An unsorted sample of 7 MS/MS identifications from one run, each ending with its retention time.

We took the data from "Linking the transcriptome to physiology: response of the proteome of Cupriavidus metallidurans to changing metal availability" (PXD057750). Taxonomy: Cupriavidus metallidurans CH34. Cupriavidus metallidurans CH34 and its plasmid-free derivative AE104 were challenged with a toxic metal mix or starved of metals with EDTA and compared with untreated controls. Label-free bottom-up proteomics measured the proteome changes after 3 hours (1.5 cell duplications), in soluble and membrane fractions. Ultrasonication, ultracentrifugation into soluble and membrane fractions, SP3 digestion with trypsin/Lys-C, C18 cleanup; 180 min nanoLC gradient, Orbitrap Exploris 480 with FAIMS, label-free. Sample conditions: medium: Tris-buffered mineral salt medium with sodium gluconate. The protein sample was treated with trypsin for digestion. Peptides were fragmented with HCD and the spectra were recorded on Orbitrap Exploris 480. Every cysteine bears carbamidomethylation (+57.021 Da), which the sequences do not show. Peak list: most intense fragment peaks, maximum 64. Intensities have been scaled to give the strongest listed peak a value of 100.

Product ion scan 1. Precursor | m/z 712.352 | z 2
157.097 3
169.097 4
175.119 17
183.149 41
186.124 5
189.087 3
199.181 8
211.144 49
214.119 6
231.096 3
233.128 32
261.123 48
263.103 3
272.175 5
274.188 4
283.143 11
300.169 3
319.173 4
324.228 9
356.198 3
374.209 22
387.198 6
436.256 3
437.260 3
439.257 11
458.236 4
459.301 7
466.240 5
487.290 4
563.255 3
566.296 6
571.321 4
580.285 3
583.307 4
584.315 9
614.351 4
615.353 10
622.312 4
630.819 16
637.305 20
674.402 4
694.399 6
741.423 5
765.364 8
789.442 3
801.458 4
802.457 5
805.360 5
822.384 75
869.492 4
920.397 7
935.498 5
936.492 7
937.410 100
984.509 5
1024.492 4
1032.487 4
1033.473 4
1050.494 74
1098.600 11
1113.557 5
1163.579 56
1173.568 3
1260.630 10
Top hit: YPLIDGQGNFGSR - 0.99
Identified fragments: 175.119: y1, 183.149: internal-PL-CO, 211.144: internal-PL, 233.128: a2, 261.123: b2, 319.173: y3, 324.228: internal-PLI, 356.198: b3-H2O, 374.209: b3, 439.257: internal-PLID, 466.240: y4, 487.290: b4, 563.255: y5-NH3, 580.285: y5, 622.312: y12-NH3²⁺, 630.819: y12²⁺, 637.305: y6, 765.364: y7, 805.360: y8-NH3, 822.384: y8, 937.410: y9, 1032.487: y10-H2O, 1033.473: y10-NH3, 1050.494: y10, 1163.579: y11, 1260.630: y12
RT: 71.6 min

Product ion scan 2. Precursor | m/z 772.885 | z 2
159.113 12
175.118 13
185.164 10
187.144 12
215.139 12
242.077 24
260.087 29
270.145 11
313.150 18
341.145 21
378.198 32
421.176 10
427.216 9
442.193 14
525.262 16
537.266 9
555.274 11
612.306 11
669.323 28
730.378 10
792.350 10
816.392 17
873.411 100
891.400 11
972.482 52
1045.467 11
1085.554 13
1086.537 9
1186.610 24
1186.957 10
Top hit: GDSVTLVGFGSFSSGK - 0.99
Identified fragments: 187.144: internal-TL-CO, 215.139: internal-TL, 242.077: b3-H2O, 260.087: b3, 341.145: b4-H2O, 378.198: y4, 442.193: b5-H2O, 525.262: y5, 555.274: b6-H2O, 612.306: y6, 669.323: y7, 816.392: y8, 873.411: y9, 972.482: y10, 1085.554: y11, 1186.610: y12
RT: 176.3 min

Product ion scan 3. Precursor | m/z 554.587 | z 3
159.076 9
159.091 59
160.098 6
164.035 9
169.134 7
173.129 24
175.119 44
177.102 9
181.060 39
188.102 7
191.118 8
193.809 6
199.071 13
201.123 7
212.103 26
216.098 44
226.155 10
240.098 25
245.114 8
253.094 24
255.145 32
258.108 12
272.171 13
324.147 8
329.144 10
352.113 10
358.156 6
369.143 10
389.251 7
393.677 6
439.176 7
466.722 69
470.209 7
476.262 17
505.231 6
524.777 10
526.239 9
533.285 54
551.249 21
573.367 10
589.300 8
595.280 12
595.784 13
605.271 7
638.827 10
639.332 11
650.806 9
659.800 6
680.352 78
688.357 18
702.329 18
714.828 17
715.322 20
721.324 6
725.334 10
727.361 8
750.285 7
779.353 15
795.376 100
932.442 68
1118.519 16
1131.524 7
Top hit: SQQEAWHDFGGFPR - 0.99
Identified fragments: 159.091: imm. W, 175.119: y1, 188.102: a2, 199.071: b2-NH3, 216.098: b2, 240.098: internal-QE-H2O, 253.094: internal-HD, 255.145: y2-NH3, 258.108: internal-QE, 272.171: y2, 324.147: internal-WH, 329.144: internal-QEA, 466.722: y8²⁺, 476.262: y4, 533.285: y5, 551.249: y9-NH3²⁺, 595.280: y10²⁺, 595.784: y10²⁺ isotope, 659.800: y11²⁺, 680.352: y6, 714.828: y12-H2O²⁺, 715.322: y12-NH3²⁺, 779.353: y13-NH3²⁺, 795.376: y7, 932.442: y8, 1118.519: y9
RT: 74.6 min

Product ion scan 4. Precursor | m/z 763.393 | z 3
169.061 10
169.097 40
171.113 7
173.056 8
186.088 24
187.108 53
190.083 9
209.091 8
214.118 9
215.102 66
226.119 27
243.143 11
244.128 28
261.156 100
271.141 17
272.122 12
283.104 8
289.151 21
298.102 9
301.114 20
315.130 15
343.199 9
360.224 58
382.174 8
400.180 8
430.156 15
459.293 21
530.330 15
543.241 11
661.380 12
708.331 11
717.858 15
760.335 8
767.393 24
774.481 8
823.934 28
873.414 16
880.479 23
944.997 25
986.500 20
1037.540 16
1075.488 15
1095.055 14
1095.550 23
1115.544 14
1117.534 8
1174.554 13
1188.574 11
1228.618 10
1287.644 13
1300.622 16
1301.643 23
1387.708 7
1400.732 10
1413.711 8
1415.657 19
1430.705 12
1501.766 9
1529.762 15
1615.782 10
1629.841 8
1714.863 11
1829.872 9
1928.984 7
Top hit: VDGQELLVMREEDIMAVVNK - 0.99
Identified fragments: 171.113: internal-AV, 173.056: internal-DG, 186.088: internal-GQ, 187.108: a2, 214.118: internal-VN, 215.102: b2, 243.143: y2-H2O, 244.128: a3, 261.156: y2, 272.122: b3, 301.114: internal-DGQ, 315.130: internal-GQE, 343.199: y3-NH3, 360.224: y3, 382.174: b4-H2O, 400.180: b4, 430.156: internal-DGQE, 459.293: y4, 530.330: y5, 717.858: y12²⁺, 767.393: y13²⁺, 823.934: y14²⁺, 880.479: y15²⁺, 944.997: y16²⁺, 1037.540: y18²⁺, 1095.055: y19²⁺, 1095.550: y19²⁺ isotope, 1629.841: y14-NH3, 1829.872: b16
RT: 121.5 min

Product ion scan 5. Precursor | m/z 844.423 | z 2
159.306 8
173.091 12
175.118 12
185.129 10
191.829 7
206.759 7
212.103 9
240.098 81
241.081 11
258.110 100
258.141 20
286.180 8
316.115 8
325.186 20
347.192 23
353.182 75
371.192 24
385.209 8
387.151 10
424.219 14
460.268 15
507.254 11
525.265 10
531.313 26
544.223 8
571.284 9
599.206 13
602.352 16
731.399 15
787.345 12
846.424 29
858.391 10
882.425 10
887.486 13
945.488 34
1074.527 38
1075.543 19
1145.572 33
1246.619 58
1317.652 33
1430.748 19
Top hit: EQLATAEVDEAALAEK - 0.99
Identified fragments: 173.091: internal-AT, 185.129: internal-LA, 240.098: b2-H2O, 241.081: b2-NH3, 258.110: b2, 258.141: y2-H2O, 316.115: internal-DEA, 347.192: y3, 353.182: b3-H2O, 371.192: b3, 385.209: internal-EAAL, 387.151: internal-DEAA, 424.219: b4-H2O, 525.265: b5-H2O, 531.313: y5, 602.352: y6, 731.399: y7, 846.424: y8, 945.488: y9, 1074.527: y10, 1145.572: y11, 1246.619: y12, 1317.652: y13, 1430.748: y14
RT: 69.0 min

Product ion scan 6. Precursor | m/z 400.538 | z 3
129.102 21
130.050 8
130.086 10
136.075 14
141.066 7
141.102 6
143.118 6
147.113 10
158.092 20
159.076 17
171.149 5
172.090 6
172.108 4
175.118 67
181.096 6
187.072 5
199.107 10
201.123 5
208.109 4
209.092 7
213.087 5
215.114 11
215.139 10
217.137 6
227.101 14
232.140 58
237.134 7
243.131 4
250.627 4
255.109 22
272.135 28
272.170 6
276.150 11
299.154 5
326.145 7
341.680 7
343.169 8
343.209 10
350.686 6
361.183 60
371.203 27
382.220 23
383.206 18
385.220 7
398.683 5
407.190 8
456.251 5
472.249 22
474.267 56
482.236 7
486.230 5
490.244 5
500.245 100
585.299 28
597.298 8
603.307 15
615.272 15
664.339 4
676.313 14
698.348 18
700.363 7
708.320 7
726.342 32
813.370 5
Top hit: DRVEPELEGR - 0.99
Identified fragments: 158.092: y1-NH3, 159.076: internal-EG-CO, 172.090: y3-H2O²⁺, 175.118: y1, 181.096: y3²⁺, 187.072: internal-EG, 199.107: internal-EP-CO, 209.092: internal-EP-H2O, 215.114: y2-NH3, 215.139: internal-EL-CO, 227.101: internal-EP, 232.140: y2, 243.131: internal-EL, 250.627: b4²⁺, 255.109: b2-NH3, 272.135: b2, 299.154: b5²⁺, 341.680: y6-H2O²⁺, 343.169: y3-H2O, 343.209: a3, 350.686: y6²⁺, 361.183: y3, 371.203: b3, 385.220: internal-RVE, 456.251: y4-H2O, 472.249: a4, 474.267: y4, 482.236: b4-H2O, 500.245: b4, 585.299: y5-H2O, 597.298: b5, 603.307: y5, 698.348: a6, 700.363: y6, 726.342: b6
RT: 28.9 min

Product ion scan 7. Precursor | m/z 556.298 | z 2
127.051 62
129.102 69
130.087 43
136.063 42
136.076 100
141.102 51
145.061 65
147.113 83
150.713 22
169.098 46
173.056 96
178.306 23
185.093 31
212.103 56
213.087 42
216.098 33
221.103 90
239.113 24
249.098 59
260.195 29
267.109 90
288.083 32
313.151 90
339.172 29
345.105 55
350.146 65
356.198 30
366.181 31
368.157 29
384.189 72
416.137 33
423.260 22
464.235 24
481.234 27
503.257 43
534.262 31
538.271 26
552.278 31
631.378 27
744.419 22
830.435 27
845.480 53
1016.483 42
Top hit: EHTLAHYLK - 0.99
Identified fragments: 129.102: y1-H2O, 130.087: y1-NH3, 136.076: imm. Y, 147.113: y1, 239.113: a2, 249.098: b2-H2O, 260.195: y2, 267.109: b2, 350.146: b3-H2O, 368.157: b3, 423.260: y3, 481.234: b4, 534.262: b5-H2O, 552.278: b5, 845.480: y7
RT: 29.3 min